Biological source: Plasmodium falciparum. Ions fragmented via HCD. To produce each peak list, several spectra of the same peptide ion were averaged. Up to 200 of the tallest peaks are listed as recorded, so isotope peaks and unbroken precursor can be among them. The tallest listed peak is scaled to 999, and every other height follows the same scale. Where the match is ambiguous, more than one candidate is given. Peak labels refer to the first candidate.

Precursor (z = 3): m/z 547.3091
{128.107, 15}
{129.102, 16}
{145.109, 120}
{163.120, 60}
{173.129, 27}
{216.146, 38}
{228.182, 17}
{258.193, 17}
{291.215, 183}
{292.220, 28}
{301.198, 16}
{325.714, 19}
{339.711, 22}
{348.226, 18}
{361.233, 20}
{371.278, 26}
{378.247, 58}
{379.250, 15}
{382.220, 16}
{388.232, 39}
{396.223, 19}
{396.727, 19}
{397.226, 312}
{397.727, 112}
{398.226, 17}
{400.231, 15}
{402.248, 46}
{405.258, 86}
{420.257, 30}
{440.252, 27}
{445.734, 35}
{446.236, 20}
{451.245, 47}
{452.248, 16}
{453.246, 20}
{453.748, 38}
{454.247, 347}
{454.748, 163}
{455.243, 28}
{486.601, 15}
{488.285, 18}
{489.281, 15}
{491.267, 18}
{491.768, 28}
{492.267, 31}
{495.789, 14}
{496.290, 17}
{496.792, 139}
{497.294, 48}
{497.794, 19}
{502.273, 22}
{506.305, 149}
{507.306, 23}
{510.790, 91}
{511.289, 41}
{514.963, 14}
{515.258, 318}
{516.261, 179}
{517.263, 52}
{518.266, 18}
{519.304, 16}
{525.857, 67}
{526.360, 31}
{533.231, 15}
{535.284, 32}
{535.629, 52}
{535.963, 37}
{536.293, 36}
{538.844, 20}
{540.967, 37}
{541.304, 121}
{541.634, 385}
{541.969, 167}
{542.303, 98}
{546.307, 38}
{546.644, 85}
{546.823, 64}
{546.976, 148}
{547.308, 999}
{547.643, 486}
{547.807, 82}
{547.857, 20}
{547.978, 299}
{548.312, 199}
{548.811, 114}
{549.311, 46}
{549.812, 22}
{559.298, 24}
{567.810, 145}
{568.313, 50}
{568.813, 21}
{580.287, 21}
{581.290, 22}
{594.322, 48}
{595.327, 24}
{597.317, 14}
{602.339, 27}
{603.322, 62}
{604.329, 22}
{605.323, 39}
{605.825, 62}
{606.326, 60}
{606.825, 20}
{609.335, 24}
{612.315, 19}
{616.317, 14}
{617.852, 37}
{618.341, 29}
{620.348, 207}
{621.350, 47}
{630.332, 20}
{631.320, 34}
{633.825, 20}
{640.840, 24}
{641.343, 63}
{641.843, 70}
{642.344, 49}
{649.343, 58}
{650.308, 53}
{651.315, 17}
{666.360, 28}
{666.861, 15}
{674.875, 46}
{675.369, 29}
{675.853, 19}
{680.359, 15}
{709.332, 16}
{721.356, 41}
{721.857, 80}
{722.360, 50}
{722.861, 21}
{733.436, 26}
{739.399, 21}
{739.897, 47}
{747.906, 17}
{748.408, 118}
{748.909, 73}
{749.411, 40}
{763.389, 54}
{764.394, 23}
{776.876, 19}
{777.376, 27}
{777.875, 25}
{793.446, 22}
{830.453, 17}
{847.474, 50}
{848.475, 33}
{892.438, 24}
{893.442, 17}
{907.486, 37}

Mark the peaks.
291.215 -> y1 | 405.258 -> y2 | 506.305 -> y3 | 620.348 -> y4 | 733.436 -> y5 | 847.474 -> y6 | 617.852 -> y8^2+ | 674.875 -> y9^2+ | 339.711 -> b3^2+ | 793.446 -> b4 | 397.226 -> b4^2+ | 907.486 -> b5 | 454.247 -> b5^2+ | 510.790 -> b6^2+ | 567.810 -> b7^2+ | 618.341 -> b8^2+ | 388.232 -> y2-17 | 489.281 -> y3-17 | 602.339 -> y4-18 | 603.322 -> y4-17 | 830.453 -> y6-17 | 445.734 -> b5-17^2+ | 502.273 -> b6-17^2+ | 559.298 -> b7-17^2+ | 609.335 -> b8-18^2+ | 541.304 -> precursor-18^3+ | 541.634 -> precursor-17^3+ | 547.308 -> precursor^3+ | 616.317 -> internal NK[+144.1021]DN | 145.109 -> whole tag | 292.220 -> y1 13C | 397.727 -> b4^2+ 13C | 398.226 -> b4^2+ 13C2 | 446.236 -> b5-17^2+ 13C | 454.748 -> b5^2+ 13C | 455.243 -> b5^2+ 13C2 | 507.306 -> y3 13C | 511.289 -> b6^2+ 13C | 541.969 -> precursor-17^3+ 13C | 542.303 -> precursor-17^3+ 13C2 | 547.643 -> precursor^3+ 13C | 547.978 -> precursor^3+ 13C2 | 548.312 -> precursor^3+ 13C3 | 568.313 -> b7^2+ 13C | 568.813 -> b7^2+ 13C2 | 604.329 -> y4-17 13C | 621.350 -> y4 13C | 675.369 -> y9^2+ 13C | 848.475 -> y6 13C

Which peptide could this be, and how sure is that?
{"[+144.1021]-FNK[+144.1021]DNINTNK[+144.1021]": "99%"}